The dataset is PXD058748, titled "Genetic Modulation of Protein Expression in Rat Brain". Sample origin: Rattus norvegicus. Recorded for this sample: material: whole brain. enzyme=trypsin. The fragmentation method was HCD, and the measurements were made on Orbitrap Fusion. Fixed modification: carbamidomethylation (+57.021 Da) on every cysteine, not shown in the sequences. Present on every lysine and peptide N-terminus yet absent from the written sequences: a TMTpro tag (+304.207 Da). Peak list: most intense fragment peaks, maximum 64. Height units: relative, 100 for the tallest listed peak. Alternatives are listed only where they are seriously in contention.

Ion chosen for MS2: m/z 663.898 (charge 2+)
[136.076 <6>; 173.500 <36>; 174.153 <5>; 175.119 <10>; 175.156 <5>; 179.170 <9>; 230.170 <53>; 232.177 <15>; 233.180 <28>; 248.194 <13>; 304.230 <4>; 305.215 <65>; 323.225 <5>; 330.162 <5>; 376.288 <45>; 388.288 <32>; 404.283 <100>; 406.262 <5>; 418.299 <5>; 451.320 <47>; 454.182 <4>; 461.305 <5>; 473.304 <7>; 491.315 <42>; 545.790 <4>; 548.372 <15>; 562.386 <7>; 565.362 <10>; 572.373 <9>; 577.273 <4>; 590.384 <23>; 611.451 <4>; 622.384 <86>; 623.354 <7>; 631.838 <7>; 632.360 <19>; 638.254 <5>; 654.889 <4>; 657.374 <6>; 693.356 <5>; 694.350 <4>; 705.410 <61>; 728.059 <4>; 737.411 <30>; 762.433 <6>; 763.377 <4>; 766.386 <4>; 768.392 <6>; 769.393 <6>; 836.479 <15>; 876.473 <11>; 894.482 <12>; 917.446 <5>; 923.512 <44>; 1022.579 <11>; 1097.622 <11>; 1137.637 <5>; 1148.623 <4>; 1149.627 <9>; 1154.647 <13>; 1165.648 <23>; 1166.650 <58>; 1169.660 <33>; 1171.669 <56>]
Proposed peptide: VSVDGNK
Certainty: 99%
Runners-up: none found
Modifications: only the fixed ones
Formula: C45[13C]14H101N11[15N]4O18
Cleavages seen: 6 of 6
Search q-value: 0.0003
Taxon: Rattus norvegicus
Order not fixed by the main ion series: none
Peak annotations: whole tag 305.215, a1 376.288, b1 404.283, y1 451.320, b2-H2O 473.304, b2 491.315, a3 562.386, y2 565.362, b3-H2O 572.373, b3 590.384, y3 622.384, parent-H2O(2+) 654.889, b4 705.410, y4 737.411, b5 762.433, y5 836.479, b6 876.473, y6 923.512